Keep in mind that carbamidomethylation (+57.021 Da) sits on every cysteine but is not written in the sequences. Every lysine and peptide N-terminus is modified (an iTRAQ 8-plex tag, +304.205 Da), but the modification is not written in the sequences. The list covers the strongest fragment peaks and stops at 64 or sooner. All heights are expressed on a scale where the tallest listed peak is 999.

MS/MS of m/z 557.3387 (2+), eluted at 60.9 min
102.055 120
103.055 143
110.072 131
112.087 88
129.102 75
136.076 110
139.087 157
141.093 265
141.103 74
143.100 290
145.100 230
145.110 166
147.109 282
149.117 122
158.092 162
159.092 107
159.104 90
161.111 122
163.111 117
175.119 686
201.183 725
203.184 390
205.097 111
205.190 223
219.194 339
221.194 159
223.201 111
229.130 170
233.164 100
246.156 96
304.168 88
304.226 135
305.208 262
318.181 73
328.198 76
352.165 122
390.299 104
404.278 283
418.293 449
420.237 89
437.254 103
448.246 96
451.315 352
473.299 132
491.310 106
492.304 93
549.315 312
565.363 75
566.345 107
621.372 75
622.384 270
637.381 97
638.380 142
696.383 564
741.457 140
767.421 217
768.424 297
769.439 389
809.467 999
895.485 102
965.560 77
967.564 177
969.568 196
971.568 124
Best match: LFGFVAR (0.90)
PTMs: only the fixed ones
Molecular formula: C47[13C]7H84N13[15N]O11
Calculated monoisotopic mass: 1112.6649 Da
Precursor error: -1.9 ppm
Backbone bonds with an ion: 5 of 6
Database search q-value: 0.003
Protein match: Tensin-1 (TNS1, Q9HBL0)
Protein positions: 1793-1799
Species: Homo sapiens
Neutral mass: 1112.663 Da
Residues the ladder does not order: F4-V5
Explained peaks:
immonium R-NH3: 112.09
y1-NH3: 158.09
y1: 175.12
y2-NH3: 229.13
y2: 246.16
int. GFV: 304.17
int. FVA: 318.18
y3-NH3: 328.20
int. FGF: 352.17
a1: 390.30
b1: 418.29
y5: 549.32
b2: 565.36
b3: 622.38
y6: 696.38

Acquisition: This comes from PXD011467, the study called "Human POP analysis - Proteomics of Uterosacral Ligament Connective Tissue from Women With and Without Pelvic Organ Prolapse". Taxon: Homo sapiens. Conditions of this sample: material: uterosacral ligament connective tissue. Protein cleavage by trypsin. Spectrometer: Q Exactive.